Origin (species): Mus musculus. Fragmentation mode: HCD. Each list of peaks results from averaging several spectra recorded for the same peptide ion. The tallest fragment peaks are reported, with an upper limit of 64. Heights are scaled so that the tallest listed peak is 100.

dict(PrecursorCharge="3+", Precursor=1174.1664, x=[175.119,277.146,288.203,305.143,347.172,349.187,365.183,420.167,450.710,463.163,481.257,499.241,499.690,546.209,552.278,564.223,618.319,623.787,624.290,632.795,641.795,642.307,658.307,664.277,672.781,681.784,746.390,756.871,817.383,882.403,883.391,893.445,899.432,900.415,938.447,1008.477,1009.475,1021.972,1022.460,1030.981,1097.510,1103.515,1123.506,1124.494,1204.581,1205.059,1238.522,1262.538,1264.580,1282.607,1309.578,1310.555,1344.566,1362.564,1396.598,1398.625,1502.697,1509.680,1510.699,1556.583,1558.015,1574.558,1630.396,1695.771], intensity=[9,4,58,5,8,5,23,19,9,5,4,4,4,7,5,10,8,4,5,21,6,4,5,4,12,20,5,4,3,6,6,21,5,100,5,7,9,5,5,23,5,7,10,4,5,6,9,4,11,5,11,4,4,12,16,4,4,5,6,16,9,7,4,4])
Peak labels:
175.119,y_1
288.203,y_2
618.319,y_5
746.390,y_6
893.445,y_7
1008.477,y_8
1123.506,y_9
1238.522,y_10
1309.578,y_11
1396.598,y_12
1509.680,y_13
1030.981,y_19^2
305.143,b_1
420.167,b_2
564.223,b_4
817.383,b_6
499.690,b_7^2
365.183,y_6-NH3^2
1021.972,y_19-H2O^2
1022.460,y_19-NH3^2
546.209,b_4-H2O
900.415,b_7-H3PO4
450.710,b_7-H3PO4^2
499.241,b_8-H3PO4^2
1362.564,b_11-H3PO4
681.784,b_11-H3PO4^2
277.146,a_1
463.163,T(ph)PPS internal
552.278,PPATAN internal
1124.494,y_9 iso1
1510.699,y_13 iso1
Best match: (itraq4)-C(cam)DGSPRT(ph)PPST(ph)PPATANLSADDDFQNTDLR [0.70] / (itraq4)-C(cam)DGSPRT(ph)PPS(ph)TPPATANLSADDDFQNTDLR [0.10] / (itraq4)-C(cam)DGSPRT(ph)PPSTPPAT(ph)ANLSADDDFQNTDLR [0.10] / (itraq4)-C(cam)DGS(ph)PRTPPST(ph)PPATANLSADDDFQNTDLR [0.05]
These differ only in where the modification sits.
Taxon: Mus musculus